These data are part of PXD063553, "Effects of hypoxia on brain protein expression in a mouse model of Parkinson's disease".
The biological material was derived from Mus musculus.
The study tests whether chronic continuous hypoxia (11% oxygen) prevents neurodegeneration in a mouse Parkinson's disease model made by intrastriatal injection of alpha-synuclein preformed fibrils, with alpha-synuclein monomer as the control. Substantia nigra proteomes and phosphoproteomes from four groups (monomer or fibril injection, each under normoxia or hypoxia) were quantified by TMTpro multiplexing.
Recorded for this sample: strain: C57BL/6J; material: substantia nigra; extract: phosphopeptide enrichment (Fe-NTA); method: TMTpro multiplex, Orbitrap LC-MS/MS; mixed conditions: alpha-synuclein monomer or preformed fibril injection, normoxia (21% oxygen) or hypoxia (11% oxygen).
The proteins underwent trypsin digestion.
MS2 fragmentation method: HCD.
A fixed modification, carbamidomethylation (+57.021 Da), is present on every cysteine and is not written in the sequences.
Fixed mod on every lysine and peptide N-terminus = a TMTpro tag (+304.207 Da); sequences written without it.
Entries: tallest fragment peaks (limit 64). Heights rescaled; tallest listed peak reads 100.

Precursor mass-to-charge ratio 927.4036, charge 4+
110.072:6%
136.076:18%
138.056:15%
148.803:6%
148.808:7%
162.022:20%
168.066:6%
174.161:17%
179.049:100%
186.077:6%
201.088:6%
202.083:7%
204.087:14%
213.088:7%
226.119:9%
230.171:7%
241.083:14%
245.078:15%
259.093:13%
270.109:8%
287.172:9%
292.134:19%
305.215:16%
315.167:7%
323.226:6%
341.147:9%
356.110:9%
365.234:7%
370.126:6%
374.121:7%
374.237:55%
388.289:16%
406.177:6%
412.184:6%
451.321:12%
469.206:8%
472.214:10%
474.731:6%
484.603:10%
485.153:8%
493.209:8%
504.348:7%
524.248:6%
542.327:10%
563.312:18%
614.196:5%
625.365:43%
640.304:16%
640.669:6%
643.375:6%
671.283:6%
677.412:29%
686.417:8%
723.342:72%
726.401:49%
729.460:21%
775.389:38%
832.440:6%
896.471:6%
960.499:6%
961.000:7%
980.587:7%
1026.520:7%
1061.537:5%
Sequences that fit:
#1 S[Phospho]PAT[Phospho]PQAKPDGAAGMAAEEEEDEYSGGLC - 0.90
PTMs: phosphorylation on S1 and phosphorylation on T4
Error: +2.8 ppm
Matched intensity: 51%
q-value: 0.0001
Protein: Gamma-soluble NSF attachment protein (Napg, Q9CWZ7)
Residues: 284-312
Species: Mus musculus
Precursor neutral mass: 3705.585 Da
Residues whose order the peaks leave open: P2-A3, T4-K8, P9-Y24
Ion assignments: 179.049 = y1; 292.134 = y2; 406.177 = y4; 493.209 = y5; 472.214 = b1; 640.304 = b3; 775.389 = b8²⁺; 542.327 = b3-H3PO4; 723.342 = b4-H3PO4; 726.401 = b8-H3PO4²⁺; 832.440 = b10-H3PO4²⁺; 896.471 = b12-H3PO4²⁺; 960.499 = b14-H3PO4²⁺; 1061.537 = b16-H3PO4²⁺; 202.083 = SGG internal; 270.109 = PDG internal; 315.167 = SGGL internal; 341.147 = PDGA internal; 356.110 = EED-H2O internal; 374.121 = EED internal; 412.184 = PDGAA internal; 469.206 = PDGAAG internal; 729.460 = PQAK internal; 136.076 = Y immonium; 305.215 = cleaved tag; 961.000 = b14-H3PO4²⁺ 13C